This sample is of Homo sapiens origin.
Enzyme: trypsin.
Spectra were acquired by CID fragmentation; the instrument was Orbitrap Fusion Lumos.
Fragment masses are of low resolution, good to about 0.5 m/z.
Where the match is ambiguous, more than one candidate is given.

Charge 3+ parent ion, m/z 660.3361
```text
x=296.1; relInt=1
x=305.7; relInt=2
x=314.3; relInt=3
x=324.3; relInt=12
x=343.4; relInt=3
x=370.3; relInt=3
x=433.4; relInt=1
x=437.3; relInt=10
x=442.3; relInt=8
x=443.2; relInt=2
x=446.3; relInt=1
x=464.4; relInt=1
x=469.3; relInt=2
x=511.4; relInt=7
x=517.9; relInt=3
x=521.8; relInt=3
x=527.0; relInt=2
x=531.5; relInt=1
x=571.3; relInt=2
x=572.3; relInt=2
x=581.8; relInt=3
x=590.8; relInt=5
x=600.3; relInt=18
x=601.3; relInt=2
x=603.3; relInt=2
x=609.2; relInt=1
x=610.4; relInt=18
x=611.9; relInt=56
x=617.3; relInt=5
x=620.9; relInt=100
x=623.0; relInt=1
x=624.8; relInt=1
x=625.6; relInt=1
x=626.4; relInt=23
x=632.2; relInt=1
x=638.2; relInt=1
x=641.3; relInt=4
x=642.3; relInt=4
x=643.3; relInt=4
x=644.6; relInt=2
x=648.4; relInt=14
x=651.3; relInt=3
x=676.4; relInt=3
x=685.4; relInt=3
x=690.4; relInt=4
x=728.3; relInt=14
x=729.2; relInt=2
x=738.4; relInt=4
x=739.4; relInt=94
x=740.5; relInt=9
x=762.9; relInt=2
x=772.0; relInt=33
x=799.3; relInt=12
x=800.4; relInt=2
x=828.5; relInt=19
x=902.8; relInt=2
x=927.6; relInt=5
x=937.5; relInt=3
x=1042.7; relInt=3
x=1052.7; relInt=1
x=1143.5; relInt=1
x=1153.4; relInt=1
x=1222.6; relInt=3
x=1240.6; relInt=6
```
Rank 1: [TMT6plex]-LPAVEPTDQAQYLC[Methylthio]R
Probability correct: 0.99
Could also be: none
Calculated mass: 1977.9855 Da
Precursor mass error: +0.5 ppm
Share of listed intensity explained: 84%
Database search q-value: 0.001
Protein: Basement membrane-specific heparan sulfate proteoglycan core protein (HSPG2, P98160)
Protein positions: 1920-1934
Protein's organism: Homo sapiens
Precursor neutral mass: 1977.986 Da
Marked peaks:
y2	324.3
b1	343.4
y3	437.3
b7++	469.3
b3	511.4
b8-H2O++	517.9
y8++	521.8
b9++	590.8
y4	600.3
y4 isotope	601.3
b4	610.4
y10-H2O++	611.9
y10++	620.9
b10++	626.4
y11++	685.4
b11++	690.4
y5	728.3
y5 isotope	729.2
b5	739.4
b5 isotope	740.5
b12-H2O++	762.9
b12++	772.0
y6	799.3
y6 isotope	800.4
b13++	828.5
y7	927.6
b7	937.5
y8	1042.7
y10-H2O	1222.6
y10	1240.6